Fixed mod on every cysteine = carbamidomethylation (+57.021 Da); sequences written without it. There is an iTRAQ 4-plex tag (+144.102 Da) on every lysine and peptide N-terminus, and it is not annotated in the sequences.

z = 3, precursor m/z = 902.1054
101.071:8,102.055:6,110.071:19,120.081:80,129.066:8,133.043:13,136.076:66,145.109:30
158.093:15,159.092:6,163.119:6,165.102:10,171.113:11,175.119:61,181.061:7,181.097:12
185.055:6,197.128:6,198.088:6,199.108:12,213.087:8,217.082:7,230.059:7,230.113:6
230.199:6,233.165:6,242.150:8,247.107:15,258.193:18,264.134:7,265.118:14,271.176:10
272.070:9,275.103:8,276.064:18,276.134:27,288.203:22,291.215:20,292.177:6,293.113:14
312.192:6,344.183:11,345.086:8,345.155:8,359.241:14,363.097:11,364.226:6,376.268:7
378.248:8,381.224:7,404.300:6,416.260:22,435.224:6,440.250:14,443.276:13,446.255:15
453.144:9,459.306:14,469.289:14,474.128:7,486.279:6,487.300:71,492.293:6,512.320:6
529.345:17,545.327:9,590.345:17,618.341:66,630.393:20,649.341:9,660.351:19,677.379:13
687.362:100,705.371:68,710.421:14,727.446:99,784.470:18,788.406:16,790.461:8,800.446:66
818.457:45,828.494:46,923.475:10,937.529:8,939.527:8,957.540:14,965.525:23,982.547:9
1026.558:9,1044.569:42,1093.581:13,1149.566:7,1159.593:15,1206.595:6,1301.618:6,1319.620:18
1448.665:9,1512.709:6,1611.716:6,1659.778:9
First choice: LTQMSLFQYECDSETPTLQLR
Reliability: 99%
Modifications: only the fixed ones | Chemical formula: C114[13C]3H186N29[15N]O39S2 | Calculated mass: 2703.3006 Da | Mass error: -2.3 ppm | Intensity explained: 79% | Cleavages seen: 20 of 20 | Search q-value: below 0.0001 | Taxon: Mus musculus | Neutral mass: 2703.294 Da | Residues whose order the peaks leave open: none
Peaks accounted for: {"101.071": "immonium Q", "102.055": "immonium E", "120.081": "immonium F", "133.043": "immonium C(cam)", "136.076": "immonium Y", "145.109": "intact tag", "158.093": "y1-NH3", "171.113": "internal-TP-CO", "175.119": "y1", "181.097": "internal-TP-H2O", "199.108": "internal-TP", "217.082": "internal-SE", "230.113": "internal-TQ", "230.199": "a1", "242.150": "internal-LQ", "258.193": "b1", "265.118": "internal-YE-CO", "271.176": "y2-NH3", "275.103": "internal-YE-H2O", "276.064": "internal-CD", "276.134": "internal-FQ", "288.203": "y2", "293.113": "internal-YE", "312.192": "internal-PTL", "345.086": "internal-CDS-H2O", "359.241": "b2", "363.097": "internal-CDS", "364.226": "y6++", "416.260": "y3", "440.250": "internal-PTLQ", "453.144": "internal-YEC", "459.306": "a3", "469.289": "b3-H2O", "487.300": "b3", "512.320": "y4-NH3", "529.345": "y4", "590.345": "a4", "618.341": "b4", "630.393": "y5", "677.379": "a5", "687.362": "b5-H2O", "705.371": "b5", "710.421": "y6-NH3", "727.446": "y6", "790.461": "a6", "800.446": "b6-H2O", "818.457": "b6", "828.494": "y7", "937.529": "a7", "939.527": "y8-H2O", "957.540": "y8", "965.525": "b7", "1026.558": "y9-H2O", "1044.569": "y9", "1093.581": "b8", "1159.593": "y10", "1301.618": "y11-H2O", "1319.620": "y11", "1448.665": "y12"}

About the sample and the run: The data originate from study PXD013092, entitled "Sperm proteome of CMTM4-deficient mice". This sample is of Mus musculus origin. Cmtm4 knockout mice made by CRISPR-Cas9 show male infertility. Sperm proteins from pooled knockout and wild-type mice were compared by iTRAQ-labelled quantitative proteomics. Experimental condition: material: sperm; itraq mix: Cmtm4 knockout and wild type. The sample was digested using trypsin. The spectra were recorded on Q Exactive.